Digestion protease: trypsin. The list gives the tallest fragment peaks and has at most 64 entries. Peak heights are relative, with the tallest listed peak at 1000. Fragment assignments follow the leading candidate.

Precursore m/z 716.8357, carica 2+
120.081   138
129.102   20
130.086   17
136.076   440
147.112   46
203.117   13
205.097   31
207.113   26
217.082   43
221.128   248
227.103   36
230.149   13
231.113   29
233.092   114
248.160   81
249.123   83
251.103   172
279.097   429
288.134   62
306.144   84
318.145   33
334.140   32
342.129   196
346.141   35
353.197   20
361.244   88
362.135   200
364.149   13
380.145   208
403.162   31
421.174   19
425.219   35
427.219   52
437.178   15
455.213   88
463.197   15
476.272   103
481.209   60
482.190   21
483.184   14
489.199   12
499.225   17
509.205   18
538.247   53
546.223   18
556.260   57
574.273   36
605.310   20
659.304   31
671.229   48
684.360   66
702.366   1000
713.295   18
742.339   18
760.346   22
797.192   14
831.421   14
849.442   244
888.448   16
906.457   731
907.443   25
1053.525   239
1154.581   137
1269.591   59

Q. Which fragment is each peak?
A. 120.081 = immonium F | 129.102 = y1-H2O+ | 130.086 = y1-NH3+ | 136.076 = immonium Y | 147.112 = y1+ | 205.097 = int. FG | 217.082 = int. DT | 221.128 = int. TF-CO | 227.103 = int. PE | 230.149 = y2-H2O+ | 231.113 = int. TF-H2O | 248.160 = y2+ | 249.123 = int. TF | 251.103 = a2+ | 279.097 = b2+ | 288.134 = int. TFG-H2O | 306.144 = int. TFG | 342.129 = int. PED | 346.141 = int. DTF-H2O | 361.244 = y3+ | 362.135 = b3-H2O+ | 364.149 = int. DTF | 380.145 = b3+ | 421.174 = int. DTFG | 425.219 = y7++ | 455.213 = int. PEDL | 476.272 = y4+ | 489.199 = int. FPED | 509.205 = b4-H2O+ | 556.260 = int. PEDLT | 605.310 = y5+ | 684.360 = y6-H2O+ | 702.366 = y6+ | 713.295 = b6-H2O+ | 831.421 = y7-H2O+ | 849.442 = y7+ | 888.448 = y8-H2O+ | 906.457 = y8+ | 1053.525 = y9+ | 1154.581 = y10+ | 1269.591 = y11+

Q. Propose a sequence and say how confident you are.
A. {"YDTFGFPEDLTK": "high"}

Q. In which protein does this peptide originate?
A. Alanine--tRNA ligase (ALA1, A0A8S8ZG11), residues 562 to 573.

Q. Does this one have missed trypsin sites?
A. No site was missed.

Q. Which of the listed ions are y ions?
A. y1, y2, y3, y4, y5, y6, y7, y8, y9, y10 and y11.